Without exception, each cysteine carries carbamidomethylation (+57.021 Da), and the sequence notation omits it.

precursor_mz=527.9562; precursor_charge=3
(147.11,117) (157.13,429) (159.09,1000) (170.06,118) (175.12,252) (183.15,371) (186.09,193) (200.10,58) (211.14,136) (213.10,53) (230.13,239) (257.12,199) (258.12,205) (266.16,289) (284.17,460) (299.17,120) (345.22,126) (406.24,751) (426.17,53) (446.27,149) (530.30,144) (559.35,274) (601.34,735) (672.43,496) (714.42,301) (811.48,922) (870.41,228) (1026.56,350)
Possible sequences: {"WANALGGTPLAFVHK": 0.99}
Modified residues: none; Bonds covered: 8 of 14; Neutral mass: 1580.847 Da; Residues the ladder does not order: W1-A2, N3-L5, G6-T8, F12-V13
Assigned peaks:
* 147.11 = y1
* 159.09 = imm(W)
* 183.15 = internal PL-CO
* 186.09 = internal AN
* 211.14 = internal PL
* 230.13 = a2
* 257.12 = internal ANA
* 258.12 = b2
* 266.16 = y2-H2O
* 284.17 = y2
* 299.17 = internal NAL
* 406.24 = y7++
* 426.17 = b4-NH3
* 530.30 = y4
* 601.34 = y5
* 714.42 = y6
* 811.48 = y7
* 1026.56 = y10

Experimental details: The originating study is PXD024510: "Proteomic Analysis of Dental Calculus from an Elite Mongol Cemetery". Sample details: organism: Homo sapiens; material: dental calculus (archaeological); extract: SP3 protein extraction, trypsin digest. The proteins were cleaved with trypsin. Spectrometer: Q Exactive.